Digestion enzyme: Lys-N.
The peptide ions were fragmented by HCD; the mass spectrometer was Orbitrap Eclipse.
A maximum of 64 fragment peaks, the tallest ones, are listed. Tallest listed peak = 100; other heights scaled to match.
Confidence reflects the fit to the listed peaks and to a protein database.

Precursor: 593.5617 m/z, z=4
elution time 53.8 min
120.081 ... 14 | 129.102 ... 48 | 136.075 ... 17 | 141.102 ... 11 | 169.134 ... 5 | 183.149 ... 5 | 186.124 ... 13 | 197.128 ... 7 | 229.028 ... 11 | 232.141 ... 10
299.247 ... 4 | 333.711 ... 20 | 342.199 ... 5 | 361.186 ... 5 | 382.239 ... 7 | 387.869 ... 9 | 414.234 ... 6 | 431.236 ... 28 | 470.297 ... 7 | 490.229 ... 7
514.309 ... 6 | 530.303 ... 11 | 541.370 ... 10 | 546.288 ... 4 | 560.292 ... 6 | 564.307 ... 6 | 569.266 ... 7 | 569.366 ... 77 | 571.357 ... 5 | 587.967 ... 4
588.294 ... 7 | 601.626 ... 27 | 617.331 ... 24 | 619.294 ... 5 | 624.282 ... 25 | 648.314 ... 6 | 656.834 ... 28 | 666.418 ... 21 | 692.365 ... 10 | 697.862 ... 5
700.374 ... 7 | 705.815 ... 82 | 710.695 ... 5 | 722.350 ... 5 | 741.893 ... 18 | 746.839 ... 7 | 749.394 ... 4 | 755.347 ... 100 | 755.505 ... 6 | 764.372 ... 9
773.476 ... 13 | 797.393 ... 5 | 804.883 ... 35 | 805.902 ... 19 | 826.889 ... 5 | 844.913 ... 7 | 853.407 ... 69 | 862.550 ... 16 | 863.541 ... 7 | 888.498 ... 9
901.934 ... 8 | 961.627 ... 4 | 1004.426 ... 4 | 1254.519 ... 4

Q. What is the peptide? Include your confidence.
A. KVLEVPPVVYSRQEQEEEGR
How sure: 0.99
Other possibilities: none in contention

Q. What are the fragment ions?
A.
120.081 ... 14 n/a | 129.102 ... 48 n/a | 136.075 ... 17 immonium Y | 141.102 ... 11 n/a | 169.134 ... 5 int(VP-CO) | 183.149 ... 5 n/a | 186.124 ... 13 n/a | 197.128 ... 7 int(VP) | 229.028 ... 11 n/a | 232.141 ... 10 y2
299.247 ... 4 n/a | 333.711 ... 20 b6^2+ | 342.199 ... 5 int(VLE) | 361.186 ... 5 y3 | 382.239 ... 7 b7^2+ | 387.869 ... 9 n/a | 414.234 ... 6 n/a | 431.236 ... 28 n/a | 470.297 ... 7 b4 | 490.229 ... 7 y4
514.309 ... 6 n/a | 530.303 ... 11 n/a | 541.370 ... 10 a5 | 546.288 ... 4 int(PVVYS) | 560.292 ... 6 n/a | 564.307 ... 6 n/a | 569.266 ... 7 n/a | 569.366 ... 77 b5 | 571.357 ... 5 n/a | 587.967 ... 4 n/a
588.294 ... 7 n/a | 601.626 ... 27 y15^3+ | 617.331 ... 24 n/a | 619.294 ... 5 n/a | 624.282 ... 25 y10^2+ | 648.314 ... 6 n/a | 656.834 ... 28 n/a | 666.418 ... 21 b6 | 692.365 ... 10 n/a | 697.862 ... 5 n/a
700.374 ... 7 n/a | 705.815 ... 82 y11^2+ | 710.695 ... 5 n/a | 722.350 ... 5 n/a | 741.893 ... 18 n/a | 746.839 ... 7 y12-NH3^2+ | 749.394 ... 4 n/a | 755.347 ... 100 y12^2+ | 755.505 ... 6 n/a | 764.372 ... 9 n/a
773.476 ... 13 n/a | 797.393 ... 5 n/a | 804.883 ... 35 y13^2+ | 805.902 ... 19 n/a | 826.889 ... 5 n/a | 844.913 ... 7 n/a | 853.407 ... 69 y14^2+ | 862.550 ... 16 n/a | 863.541 ... 7 n/a | 888.498 ... 9 n/a
901.934 ... 8 y15^2+ | 961.627 ... 4 n/a | 1004.426 ... 4 y8 | 1254.519 ... 4 n/a

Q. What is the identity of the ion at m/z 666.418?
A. m/z 666.418 is identified as b6, representing the first 6 residues (KVLEVP), charge 1+.

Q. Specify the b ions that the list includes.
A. b4, b5, b6 and b7.

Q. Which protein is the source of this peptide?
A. Cytosolic acyl coenzyme A thioester hydrolase (ACOT7, O00154), residues 172 to 191.